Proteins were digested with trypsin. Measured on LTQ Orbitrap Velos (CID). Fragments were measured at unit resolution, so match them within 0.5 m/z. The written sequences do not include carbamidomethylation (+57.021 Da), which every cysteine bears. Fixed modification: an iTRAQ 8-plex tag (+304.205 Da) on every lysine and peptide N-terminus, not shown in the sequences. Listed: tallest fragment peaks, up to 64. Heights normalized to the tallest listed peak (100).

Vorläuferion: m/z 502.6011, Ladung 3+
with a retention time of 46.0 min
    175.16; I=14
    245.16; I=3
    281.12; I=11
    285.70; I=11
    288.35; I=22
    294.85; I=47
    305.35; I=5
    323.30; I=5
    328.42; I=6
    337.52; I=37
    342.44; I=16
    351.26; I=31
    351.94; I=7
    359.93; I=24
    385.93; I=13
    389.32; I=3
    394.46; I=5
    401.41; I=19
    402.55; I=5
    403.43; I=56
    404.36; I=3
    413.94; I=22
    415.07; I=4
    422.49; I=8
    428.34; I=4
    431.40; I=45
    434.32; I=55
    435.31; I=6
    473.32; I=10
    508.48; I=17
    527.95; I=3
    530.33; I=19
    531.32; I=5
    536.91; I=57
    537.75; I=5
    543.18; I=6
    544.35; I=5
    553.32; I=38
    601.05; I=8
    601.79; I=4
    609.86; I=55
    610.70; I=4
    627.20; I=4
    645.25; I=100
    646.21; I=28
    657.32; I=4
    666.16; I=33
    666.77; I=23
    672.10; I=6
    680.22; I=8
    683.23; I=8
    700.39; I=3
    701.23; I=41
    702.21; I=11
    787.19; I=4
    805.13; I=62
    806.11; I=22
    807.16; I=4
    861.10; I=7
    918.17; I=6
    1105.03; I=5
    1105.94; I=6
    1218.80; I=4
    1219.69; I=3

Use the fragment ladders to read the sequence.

With m/z 502.6011 and charge 3+, the precursor has a neutral mass of 1504.781 Da.

y series, read from the C-terminus, beginning at water plus a proton (19.018):
y1 175.16: +156.14 = R
y2 288.35: +113.19 = L/I
y3 401.41: +113.06 = L/I
y4 530.33: +128.92 = E
y5 645.25: +114.92 = D
y6 805.13: +159.88 = C(+57.02)
Mass difference, last y ion to MH+: 700.66 = residues left unassigned

Series: b; read from: N-terminus; start: a proton (1.007):
b1 434.32: +433.31 = E with the terminal +304.21
b? 701.23: +266.91 = residues left unassigned
b? 1218.80: +517.57 = residues left unassigned
Delta (MH+ - H2O - last b): 268.98 = a gap that may be L/I + R (this step gives no order)

Result: E{266.91}CDELLR, incomplete where a mass is shown. I and L are not distinguished.

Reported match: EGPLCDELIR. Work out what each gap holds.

266.91 Da is GPL, whose residues add up to 267.158.
Its calculated mass is 1504.786 Da, and the precursor gives 1504.781.

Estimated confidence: 99%
Peak assignments:
y1 +R 175.16
y2 +I 288.35
y3 +L 401.41
y4 +E 530.33
y5 +D 645.25
y5++ 323.30
y6 +C 805.13
y6++ 403.43
y8++ +PL 508.48
y9++ +G 536.91
b1 +E 434.32
b3++ +GP 294.85
b4 +L 701.23
b4++ 351.26
b5++ +C 431.40
b7++ +DE 553.32
b8 +L 1218.80
b8++ 609.86
b9++ +I 666.16
b2-H2O 473.32
b5-H2O++ 422.49
b8-H2O++ 601.05
b9-H2O++ 657.32
y3 isotope 402.55
b1 isotope 435.31
y4 isotope 531.32
y5 isotope 646.21
b4 isotope 702.21
y6 isotope 806.11
b8 isotope 1219.69